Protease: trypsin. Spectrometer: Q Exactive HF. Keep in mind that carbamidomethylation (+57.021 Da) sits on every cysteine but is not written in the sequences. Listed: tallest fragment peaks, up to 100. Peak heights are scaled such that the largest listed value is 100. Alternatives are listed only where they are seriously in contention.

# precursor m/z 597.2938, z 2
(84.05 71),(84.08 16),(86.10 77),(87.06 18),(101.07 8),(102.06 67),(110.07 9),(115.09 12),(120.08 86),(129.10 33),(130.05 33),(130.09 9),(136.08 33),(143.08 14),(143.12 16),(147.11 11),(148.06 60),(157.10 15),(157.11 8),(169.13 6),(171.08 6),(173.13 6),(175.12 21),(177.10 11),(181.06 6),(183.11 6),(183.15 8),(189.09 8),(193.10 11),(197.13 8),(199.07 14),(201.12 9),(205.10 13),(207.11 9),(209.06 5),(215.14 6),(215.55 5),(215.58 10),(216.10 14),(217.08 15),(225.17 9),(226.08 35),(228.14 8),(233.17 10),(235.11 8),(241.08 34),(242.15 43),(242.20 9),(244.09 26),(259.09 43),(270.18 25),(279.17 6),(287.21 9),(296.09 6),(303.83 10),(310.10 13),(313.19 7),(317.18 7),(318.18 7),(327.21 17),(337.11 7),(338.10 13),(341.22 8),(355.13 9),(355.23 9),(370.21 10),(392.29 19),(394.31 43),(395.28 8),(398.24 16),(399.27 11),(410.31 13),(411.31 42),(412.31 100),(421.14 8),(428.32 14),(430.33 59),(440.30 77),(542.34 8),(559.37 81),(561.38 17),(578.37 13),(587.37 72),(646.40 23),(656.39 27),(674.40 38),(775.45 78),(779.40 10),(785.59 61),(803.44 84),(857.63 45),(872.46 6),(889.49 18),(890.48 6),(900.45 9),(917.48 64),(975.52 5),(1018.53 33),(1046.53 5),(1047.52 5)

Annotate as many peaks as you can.
84.05 -> Imm-E-H2O, 86.10 -> Imm-L/I, 87.06 -> Imm-N, 102.06 -> Imm-E, 120.08 -> Imm-F, 130.05 -> y1-H2O, 148.06 -> y1, 242.20 -> a2, 259.09 -> y2-H2O, 318.18 -> internal-GIF, 327.21 -> b3, 440.30 -> b4, 559.37 -> a5, 587.37 -> b5, 646.40 -> a6, 656.39 -> b6-H2O, 674.40 -> b6, 775.45 -> a7, 803.44 -> b7, 889.49 -> a8, 900.45 -> b8-NH3, 917.48 -> b8, 1018.53 -> a9, 1046.53 -> b9

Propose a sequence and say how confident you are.
RIGIFSENEE - 99%

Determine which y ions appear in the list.
y1.

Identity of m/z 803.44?
m/z 803.44 corresponds to b7, i.e. the first 7 residues (RIGIFSE), charge 1+.